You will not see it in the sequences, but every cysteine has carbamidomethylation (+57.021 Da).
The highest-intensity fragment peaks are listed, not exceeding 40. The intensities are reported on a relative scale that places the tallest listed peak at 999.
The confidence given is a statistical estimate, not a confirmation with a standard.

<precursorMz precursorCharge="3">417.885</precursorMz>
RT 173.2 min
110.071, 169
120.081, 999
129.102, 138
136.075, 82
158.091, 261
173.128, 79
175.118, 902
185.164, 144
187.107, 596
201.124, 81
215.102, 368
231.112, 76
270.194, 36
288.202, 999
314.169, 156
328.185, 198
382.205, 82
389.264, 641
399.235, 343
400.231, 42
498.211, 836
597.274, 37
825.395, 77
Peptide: DVVIDLVCYR
Certainty: 0.99
Modified residues: only the fixed ones
Formula: C55H90N14O17S
Share of listed intensity explained: 48%
Bond coverage: 6 of 9
Species: Pseudomonas putida
Order taken from the database: D1-V2, D5-L6, C8-Y9
Peak identities:
175.118 y1 +R
498.211 y3 +CY
597.274 y4 +V
825.395 y6 +DL
215.102 b2 +DV
314.169 b3 +V
158.091 y1-NH3
187.107 a2
328.185 VID internal
136.075 immonium Y

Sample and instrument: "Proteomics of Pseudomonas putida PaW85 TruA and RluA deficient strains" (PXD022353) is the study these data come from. Sample origin: Pseudomonas putida KT2440. The enzyme used for digestion was trypsin. These spectra were measured on LTQ Orbitrap XL.